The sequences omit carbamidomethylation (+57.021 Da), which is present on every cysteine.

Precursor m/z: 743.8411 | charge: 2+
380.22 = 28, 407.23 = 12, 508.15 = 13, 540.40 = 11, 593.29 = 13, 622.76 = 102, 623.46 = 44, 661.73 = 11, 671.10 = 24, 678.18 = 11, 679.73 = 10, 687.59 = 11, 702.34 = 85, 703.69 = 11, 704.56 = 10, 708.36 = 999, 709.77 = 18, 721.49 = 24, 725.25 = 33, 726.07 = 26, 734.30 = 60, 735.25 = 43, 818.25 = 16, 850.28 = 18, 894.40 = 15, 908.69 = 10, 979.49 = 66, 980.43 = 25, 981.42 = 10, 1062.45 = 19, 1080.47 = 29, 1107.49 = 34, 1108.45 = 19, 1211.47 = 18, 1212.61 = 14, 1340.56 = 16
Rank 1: [+42.0106]-AEHKEEQSVMEK
Probability: 99%
PTMs: acetylation on the N-terminus; Molecular formula: C61H99N17O24S; Calculated mass: 1485.6770 Da; Mass error: -6.3 ppm; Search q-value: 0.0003; Observed mass: 1485.668 Da
Fragment ions:
380.22: b(3)
593.29: y(5)
622.76: y(10) 2+
721.49: y(6)
894.40: b(7)
979.49: y(8)
980.43: y(8) iso1
1080.47: b(9)
1107.49: y(9)
1108.45: y(9) iso1
1340.56: b(11)

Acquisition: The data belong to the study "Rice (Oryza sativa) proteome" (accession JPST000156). Taxon: Oryza sativa. Recorded for this sample: material: undifferentiated cultured cells; extract: tryptic digest; fraction: IEF fraction 1. Protease used: trypsin. The spectra were recorded on LTQ Orbitrap. Low-resolution MS/MS; allow 0.5 m/z on fragment masses.